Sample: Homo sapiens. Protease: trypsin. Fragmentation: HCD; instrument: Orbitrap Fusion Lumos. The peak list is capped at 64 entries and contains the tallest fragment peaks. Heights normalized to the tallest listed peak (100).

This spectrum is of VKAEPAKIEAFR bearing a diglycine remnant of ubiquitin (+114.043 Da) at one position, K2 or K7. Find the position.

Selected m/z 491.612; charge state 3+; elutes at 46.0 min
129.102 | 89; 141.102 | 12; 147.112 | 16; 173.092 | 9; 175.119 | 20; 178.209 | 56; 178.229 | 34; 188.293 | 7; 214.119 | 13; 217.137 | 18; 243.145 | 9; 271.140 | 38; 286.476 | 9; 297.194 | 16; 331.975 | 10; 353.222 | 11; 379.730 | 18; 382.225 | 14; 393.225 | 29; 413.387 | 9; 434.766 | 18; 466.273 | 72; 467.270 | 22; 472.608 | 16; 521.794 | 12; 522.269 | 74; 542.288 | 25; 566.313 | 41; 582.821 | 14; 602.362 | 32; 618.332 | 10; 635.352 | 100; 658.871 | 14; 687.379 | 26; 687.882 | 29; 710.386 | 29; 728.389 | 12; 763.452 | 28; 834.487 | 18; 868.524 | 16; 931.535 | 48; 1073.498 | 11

The site is K2, and the peptide is written VK[GG]AEPAKIEAFR. Supporting ion data: y8++ at 466.273, y10++ at 566.313 and y8 at 931.535. Fit: K2, not K7.

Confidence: 99%
Assigned peaks: y1 175.119, PAK internal 297.194, y6++ 382.225, y3 393.225, y8++ 466.273, y9-H2O++ 521.794, y4 522.269, b4 542.288, y10++ 566.313, y5-NH3 618.332, y5 635.352, y11++ 687.379, y11++ iso1 687.882, b6 710.386, y6 763.452, y7 834.487, y8 931.535